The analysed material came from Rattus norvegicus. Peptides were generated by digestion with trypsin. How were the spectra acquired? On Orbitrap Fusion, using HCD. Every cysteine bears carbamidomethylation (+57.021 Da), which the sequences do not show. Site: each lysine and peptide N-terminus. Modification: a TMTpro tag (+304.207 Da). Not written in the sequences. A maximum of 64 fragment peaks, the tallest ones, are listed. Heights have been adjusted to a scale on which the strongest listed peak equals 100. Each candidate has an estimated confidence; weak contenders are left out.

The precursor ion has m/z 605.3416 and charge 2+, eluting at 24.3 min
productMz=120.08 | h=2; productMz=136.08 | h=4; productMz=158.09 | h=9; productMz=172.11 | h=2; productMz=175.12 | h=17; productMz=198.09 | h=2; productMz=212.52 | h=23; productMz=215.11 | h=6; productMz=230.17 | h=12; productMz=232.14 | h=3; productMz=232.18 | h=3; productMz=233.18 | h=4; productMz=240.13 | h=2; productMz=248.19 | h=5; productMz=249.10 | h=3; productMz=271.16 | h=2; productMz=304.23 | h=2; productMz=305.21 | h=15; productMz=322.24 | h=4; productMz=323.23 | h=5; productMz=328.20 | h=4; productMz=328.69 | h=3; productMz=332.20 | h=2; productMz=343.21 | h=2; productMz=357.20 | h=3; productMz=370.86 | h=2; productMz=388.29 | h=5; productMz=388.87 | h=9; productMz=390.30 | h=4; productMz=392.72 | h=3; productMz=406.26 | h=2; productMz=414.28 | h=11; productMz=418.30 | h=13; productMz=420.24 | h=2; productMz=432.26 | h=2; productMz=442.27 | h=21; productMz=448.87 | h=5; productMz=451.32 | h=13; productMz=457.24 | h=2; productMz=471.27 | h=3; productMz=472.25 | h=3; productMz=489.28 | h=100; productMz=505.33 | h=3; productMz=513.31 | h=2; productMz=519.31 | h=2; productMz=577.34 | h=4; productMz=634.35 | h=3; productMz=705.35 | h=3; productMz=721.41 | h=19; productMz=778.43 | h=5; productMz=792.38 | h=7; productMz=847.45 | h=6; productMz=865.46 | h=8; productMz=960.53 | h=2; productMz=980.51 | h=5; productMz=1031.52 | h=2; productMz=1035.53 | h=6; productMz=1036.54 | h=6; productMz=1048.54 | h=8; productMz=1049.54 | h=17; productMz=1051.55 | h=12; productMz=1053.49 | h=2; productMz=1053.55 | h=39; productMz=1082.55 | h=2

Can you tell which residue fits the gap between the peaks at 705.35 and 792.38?
Here the gap is 87.03, a match for serine (S) with its residue mass of 87.03.

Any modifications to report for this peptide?
Negative.

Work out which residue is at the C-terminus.
Arginine [R].

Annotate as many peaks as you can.
175.12: y1+ +R | 232.14: y2+ +G | 432.26: y4+ +SL | 489.28: y5+ +G | 705.35: y7+ +TD | 792.38: y8+ +S | 418.30: b1+ +L | 505.33: b2+ +S | 721.41: b4+ +TD | 778.43: b5+ +G | 865.46: b6+ +S | 158.09: y1-NH3+ | 215.11: y2-NH3+ | 328.20: y3-NH3+ | 471.27: y5-H2O+ | 472.25: y5-NH3+ | 847.45: b6-H2O+ | 960.53: b7-H2O+ | 390.30: a1+ | 305.21: whole tag

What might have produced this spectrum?
LSTDGSLGR
Estimated confidence: very high

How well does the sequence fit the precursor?
With a calculated m/z of 605.3416, the error comes to +0.1 ppm.

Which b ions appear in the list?
b1, b2, b4, b5 and b6.